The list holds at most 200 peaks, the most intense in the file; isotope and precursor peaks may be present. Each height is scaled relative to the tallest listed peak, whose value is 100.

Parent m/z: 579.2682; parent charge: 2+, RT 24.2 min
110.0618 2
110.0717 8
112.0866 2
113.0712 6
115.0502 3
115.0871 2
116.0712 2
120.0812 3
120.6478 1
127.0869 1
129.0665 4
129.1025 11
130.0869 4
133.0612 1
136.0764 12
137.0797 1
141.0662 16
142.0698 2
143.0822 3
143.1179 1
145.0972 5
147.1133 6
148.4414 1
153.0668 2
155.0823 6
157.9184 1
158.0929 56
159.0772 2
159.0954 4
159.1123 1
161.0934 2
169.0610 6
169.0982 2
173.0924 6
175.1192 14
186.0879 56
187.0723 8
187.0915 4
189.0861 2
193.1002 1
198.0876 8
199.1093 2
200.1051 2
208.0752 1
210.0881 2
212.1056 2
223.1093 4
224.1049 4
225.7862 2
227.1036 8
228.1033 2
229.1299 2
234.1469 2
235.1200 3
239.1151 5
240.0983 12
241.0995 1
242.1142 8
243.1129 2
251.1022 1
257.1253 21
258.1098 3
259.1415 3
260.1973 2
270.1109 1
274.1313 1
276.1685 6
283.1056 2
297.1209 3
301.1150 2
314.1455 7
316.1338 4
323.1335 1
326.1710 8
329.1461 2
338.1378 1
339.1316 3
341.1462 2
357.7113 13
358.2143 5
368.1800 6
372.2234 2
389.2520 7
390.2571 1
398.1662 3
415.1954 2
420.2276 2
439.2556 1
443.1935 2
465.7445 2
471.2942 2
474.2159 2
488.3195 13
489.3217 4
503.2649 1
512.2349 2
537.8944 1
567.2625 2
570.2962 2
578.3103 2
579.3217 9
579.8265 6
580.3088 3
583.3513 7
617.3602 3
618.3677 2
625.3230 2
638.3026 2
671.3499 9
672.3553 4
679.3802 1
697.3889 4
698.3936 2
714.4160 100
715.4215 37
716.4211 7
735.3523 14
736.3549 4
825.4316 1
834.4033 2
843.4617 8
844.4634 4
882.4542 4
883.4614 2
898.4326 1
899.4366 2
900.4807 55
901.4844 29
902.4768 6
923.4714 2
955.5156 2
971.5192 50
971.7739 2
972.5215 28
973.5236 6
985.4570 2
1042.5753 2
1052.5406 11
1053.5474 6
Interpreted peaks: 147.1133 y1 +K | 234.1469 y2 +S | 420.2276 y3 +W | 567.2625 y4 +M(+15.99) | 638.3026 y5 +A | 735.3523 y6 +P | 368.1800 y6^2+ | 898.4326 y7 +Y | 985.4570 y8 +S | 173.0924 b2 +AT | 129.1025 y1-H2O | 130.0869 y1-NH3 | 503.2649 y4-CH4SO | 671.3499 y6-CH4SO | 155.0823 b2-H2O | 242.1142 b3-H2O | 145.0972 a2 | 136.0764 immonium Y | 137.0797 immonium Y isotope | 672.3553 y6-CH4SO isotope | 736.3549 y6 isotope
Assignment: ATSYPAM(+15.99)WSK (confidence 0.90)
Elemental formula: C52H76N12O16S; Theoretical neutral mass: 1156.5223 Da; Bonds covered: 8 of 9; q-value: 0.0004; Order not fixed by the main ion series: A1-T2
Looks chimeric with: NAAGEPEVLTR (2+), giving 175.1192 y1 | 186.0879 b2 | 257.1253 b3 | 276.1685 y2 | 314.1455 b4 | 389.2520 y3 | 443.1935 b5 | 488.3195 y4 | 714.4160 y6 | 843.4617 y7 | 900.4807 y8 | 971.5192 y9

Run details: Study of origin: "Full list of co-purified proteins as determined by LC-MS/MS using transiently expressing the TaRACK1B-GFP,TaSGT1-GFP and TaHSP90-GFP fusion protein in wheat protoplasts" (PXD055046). The specimen is from Triticum aestivum. The sample: material: protoplasts; genotype: transient expression of TaSGT1-GFP; treatment: bait TaSGT1-GFP; time: 16 h after transfection; extract: immunoprecipitation eluate. Protease for the digest: trypsin. Fragmentation | HCD.